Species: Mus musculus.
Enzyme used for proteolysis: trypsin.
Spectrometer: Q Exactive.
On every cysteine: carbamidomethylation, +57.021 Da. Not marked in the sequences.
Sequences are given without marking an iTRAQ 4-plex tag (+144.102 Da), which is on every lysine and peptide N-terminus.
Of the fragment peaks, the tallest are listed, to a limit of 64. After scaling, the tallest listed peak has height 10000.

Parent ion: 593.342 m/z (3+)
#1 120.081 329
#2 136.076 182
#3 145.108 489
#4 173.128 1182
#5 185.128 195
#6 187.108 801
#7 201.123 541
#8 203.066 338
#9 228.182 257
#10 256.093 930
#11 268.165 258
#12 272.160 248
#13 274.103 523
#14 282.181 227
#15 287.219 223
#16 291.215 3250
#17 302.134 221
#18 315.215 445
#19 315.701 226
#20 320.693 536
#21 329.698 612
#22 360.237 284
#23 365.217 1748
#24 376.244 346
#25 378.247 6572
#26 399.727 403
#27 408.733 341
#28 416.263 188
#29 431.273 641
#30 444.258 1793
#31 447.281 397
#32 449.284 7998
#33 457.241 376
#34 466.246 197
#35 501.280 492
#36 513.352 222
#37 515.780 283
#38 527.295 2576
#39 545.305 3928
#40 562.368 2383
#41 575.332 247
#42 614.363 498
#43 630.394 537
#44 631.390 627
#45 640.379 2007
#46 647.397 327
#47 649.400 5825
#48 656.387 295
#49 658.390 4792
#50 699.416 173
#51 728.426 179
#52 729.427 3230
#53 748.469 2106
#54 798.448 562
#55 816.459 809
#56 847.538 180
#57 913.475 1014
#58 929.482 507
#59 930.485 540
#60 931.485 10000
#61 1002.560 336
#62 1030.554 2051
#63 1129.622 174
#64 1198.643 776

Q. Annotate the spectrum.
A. 291.215 is y1 +K, 378.247 is y2 +S, 449.284 is y3 +A, 562.368 is y4 +L, 649.400 is y5 +S, 748.469 is y6 +V, 847.538 is y7 +V, 315.215 is b2 +GL, 444.258 is b3 +E, 545.305 is b4 +T, 658.390 is b5 +I, 729.427 is b6 +A, 816.459 is b7 +S, 931.485 is b8 +D, 1030.554 is b9 +V, 1129.622 is b10 +V, 360.237 is y2-18, 431.273 is y3-18, 631.390 is y5-18, 527.295 is b4-18, 640.379 is b5-18, 798.448 is b7-18, 913.475 is b8-18, 1198.643 is b11-18, 287.219 is a2, 416.263 is a3, 630.394 is a5, 1002.560 is a9, 173.128 is int. SL-28, 185.128 is int. IA, 187.108 is int. VS, 201.123 is int. SL, 203.066 is int. SD, 256.093 is int. ASD-18, 272.160 is int. IAS, 274.103 is int. ASD, 302.134 is int. SDV, 145.108 is intact tag

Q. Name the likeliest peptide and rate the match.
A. GLETIASDVVSLASK
Probability correct: 99%

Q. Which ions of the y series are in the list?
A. y1, y2, y3, y4, y5, y6 and y7.

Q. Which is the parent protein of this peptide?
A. Dihydrolipoyllysine-residue acetyltransferase component of pyruvate dehydrogenase complex, mitochondrial (Dlat, Q8BMF4), residues 528 to 542.